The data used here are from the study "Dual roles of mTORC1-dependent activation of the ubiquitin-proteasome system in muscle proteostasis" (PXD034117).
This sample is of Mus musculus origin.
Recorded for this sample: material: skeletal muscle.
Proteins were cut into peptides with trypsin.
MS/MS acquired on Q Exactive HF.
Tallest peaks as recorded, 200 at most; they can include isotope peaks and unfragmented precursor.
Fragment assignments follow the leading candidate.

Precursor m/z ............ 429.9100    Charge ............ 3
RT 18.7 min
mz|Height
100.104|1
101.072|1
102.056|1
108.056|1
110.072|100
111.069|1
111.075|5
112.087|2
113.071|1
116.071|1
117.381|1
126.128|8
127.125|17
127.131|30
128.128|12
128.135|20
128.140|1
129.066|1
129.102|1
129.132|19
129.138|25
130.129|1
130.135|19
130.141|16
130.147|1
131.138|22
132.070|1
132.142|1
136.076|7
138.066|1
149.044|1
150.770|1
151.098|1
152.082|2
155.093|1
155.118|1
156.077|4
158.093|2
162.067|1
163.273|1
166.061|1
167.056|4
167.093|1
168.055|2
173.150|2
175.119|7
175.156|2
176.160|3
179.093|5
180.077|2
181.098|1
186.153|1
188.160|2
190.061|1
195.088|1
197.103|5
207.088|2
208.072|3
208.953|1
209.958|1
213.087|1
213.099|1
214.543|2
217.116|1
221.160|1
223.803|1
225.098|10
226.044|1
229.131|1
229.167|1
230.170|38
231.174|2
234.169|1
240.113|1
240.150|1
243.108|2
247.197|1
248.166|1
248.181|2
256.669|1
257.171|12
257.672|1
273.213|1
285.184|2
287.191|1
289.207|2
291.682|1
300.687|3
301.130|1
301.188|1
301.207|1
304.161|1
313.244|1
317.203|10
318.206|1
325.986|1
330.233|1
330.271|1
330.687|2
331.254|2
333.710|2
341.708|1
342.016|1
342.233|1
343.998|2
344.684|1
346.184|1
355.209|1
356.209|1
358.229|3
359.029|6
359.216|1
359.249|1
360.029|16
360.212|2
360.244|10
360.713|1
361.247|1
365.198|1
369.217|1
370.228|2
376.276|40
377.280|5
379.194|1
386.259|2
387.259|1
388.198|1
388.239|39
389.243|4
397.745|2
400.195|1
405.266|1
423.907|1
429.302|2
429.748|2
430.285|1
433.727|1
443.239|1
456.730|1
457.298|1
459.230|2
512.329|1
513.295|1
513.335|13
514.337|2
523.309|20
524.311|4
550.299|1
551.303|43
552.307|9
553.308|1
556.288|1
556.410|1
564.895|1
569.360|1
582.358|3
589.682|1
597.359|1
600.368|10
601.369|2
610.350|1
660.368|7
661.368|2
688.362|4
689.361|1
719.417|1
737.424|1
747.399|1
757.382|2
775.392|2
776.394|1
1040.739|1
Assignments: imm H (110.072), imm H isotope (111.075), tag reporter (126.128), tag reporter (127.125), tag reporter (127.131), tag reporter (128.128), tag reporter (128.135), tag reporter (128.140), tag reporter (129.132), tag reporter (129.138), tag reporter (130.129), tag reporter (130.135), tag reporter (130.141), tag reporter (130.147), tag reporter (131.138), tag reporter isotope (132.142), imm Y (136.076), int(HS-CO) (197.103), int(HS-H2O) (207.088), int(HS) (225.098), intact tag (230.170), intact tag isotope (231.174), y(2)++ (257.171), y(2)++ isotope (257.672), a(1) (289.207), y(3)-H2O++ (291.682), y(3)++ (300.687), int(YH) (301.130), y(3)++ isotope (301.188), b(1) (317.203), b(1) isotope (318.206), b(4)++ (344.684), y(1)-NH3 (359.249), y(4)-H2O++ (360.212), a(2) (360.244), y(4)-H2O++ isotope (360.713), a(2) isotope (361.247), y(4)++ (369.217), b(2)-H2O (370.228), y(1) (376.276), y(1) isotope (377.280), b(5)-H2O++ (379.194), b(5)++ (388.198), b(2) (388.239), b(2) isotope (389.243), precursor-H2O+++ (423.907), b(6)++ (456.730), y(2) (513.335), y(2) isotope (514.337), a(3) (523.309), a(3) isotope (524.311), b(3) (551.303), b(3) isotope (552.307), b(3) 2nd isotope (553.308), y(3)-H2O (582.358), y(3) (600.368), y(3) isotope (601.369), a(4) (660.368), a(4) isotope (661.368), b(4) (688.362), b(4) isotope (689.361), y(4)-H2O (719.417), y(4) (737.424), a(5) (747.399), b(5)-H2O (757.382), b(5) (775.392), b(5) isotope (776.394)
Top hit: (+229.16)-SAYHSHK(+229.16) [fairly confident, 90%]
Molecular formula: C52[13C]8H92N14[15N]2O15 | Error: -4.3 ppm | Species: Mus musculus | Precursor neutral mass: 1286.708 Da | Residues the ladder does not order: none